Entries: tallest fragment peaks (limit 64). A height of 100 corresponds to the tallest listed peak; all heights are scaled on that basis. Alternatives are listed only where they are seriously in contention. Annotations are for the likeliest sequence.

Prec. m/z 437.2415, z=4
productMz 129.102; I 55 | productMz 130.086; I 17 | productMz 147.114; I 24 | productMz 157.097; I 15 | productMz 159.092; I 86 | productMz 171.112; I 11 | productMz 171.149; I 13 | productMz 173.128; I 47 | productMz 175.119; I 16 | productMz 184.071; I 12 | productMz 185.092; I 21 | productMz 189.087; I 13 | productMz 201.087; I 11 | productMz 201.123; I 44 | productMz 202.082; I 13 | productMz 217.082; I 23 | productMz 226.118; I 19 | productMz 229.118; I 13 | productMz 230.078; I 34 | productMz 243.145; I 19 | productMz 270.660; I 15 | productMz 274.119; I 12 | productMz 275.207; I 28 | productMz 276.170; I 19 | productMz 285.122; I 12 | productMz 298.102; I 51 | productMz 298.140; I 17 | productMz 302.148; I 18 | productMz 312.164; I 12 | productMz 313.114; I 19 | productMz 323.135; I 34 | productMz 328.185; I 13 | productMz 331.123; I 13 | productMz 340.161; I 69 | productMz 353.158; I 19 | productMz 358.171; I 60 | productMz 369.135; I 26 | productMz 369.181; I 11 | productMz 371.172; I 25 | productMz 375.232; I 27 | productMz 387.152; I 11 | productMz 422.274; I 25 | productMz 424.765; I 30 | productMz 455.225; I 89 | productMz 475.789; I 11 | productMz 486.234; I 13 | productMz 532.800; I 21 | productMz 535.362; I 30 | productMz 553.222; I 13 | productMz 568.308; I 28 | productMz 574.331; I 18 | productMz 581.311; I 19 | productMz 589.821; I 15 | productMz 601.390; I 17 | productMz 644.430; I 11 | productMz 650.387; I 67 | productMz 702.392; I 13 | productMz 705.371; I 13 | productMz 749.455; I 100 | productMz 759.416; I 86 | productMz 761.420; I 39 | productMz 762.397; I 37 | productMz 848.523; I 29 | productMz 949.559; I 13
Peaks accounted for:
147.114,y1 +K
275.207,y2 +K
422.274,y3 +F
535.362,y4 +L
650.387,y5 +D
749.455,y6 +V
375.232,y6^2
848.523,y7 +V
424.765,y7^2
532.800,y9^2 +DT
589.821,y10^2 +N
243.145,b2 +NK
358.171,b3 +D
455.225,b4 +P
568.308,b5 +L
129.102,y1-18
130.086,y1-17
581.311,y10-17^2
226.118,b2-17
340.161,b3-18
173.128,internal TV-28
189.087,internal DT-28
201.123,internal TV
202.082,internal ND-28
217.082,internal DT
229.118,internal DL
230.078,internal ND
276.170,internal FK
313.114,internal NDT-18
328.185,internal VDL
331.123,internal NDT
Candidates:
1. NKDPLNDTVVDLFKK | 0.99
Mods: none
Chemical formula: C78H128N20O25
Theoretical neutral mass: 1744.9359 Da
Mass error: +0.5 ppm
Bond coverage: 12 of 14
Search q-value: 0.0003
Source protein: Myosin heavy chain, muscle (PSYICH_LOCUS1747, A0A9P0CBR1)
Precursor neutral mass: 1744.937 Da
Residues whose order the peaks leave open: N1-K2, D7-T8

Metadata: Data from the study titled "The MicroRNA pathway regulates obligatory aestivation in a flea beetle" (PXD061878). Taxon: Psylliodes chrysocephalus. The sample: material: whole body, adult females (pool of 4). The digestion used trypsin. These are HCD spectra acquired on Q Exactive.